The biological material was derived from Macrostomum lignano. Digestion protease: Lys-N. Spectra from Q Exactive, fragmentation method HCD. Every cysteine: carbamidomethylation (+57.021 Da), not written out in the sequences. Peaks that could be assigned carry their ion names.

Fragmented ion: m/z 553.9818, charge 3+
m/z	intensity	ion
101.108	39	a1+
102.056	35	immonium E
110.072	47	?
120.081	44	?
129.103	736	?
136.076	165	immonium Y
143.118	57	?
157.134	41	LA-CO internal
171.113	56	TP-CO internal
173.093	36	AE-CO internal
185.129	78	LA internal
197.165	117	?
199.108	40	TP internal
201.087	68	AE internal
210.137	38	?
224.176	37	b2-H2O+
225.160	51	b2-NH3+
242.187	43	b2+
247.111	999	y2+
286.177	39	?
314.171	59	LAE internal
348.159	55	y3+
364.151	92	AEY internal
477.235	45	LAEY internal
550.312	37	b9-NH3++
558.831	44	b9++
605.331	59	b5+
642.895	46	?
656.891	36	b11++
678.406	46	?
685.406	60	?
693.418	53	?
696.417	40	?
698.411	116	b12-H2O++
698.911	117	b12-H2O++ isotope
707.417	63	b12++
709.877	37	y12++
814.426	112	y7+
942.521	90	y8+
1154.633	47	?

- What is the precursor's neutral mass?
  With 1.00728 as the proton mass, (m/z − 1.00728) × 3 = 1658.924 Da.

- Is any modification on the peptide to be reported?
  Negative.

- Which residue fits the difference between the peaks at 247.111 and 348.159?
  The observed gap, 101.048, agrees with the residue mass of threonine (T), 101.048.

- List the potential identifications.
  KLAEYIKNRPVTPM (confidence 99%)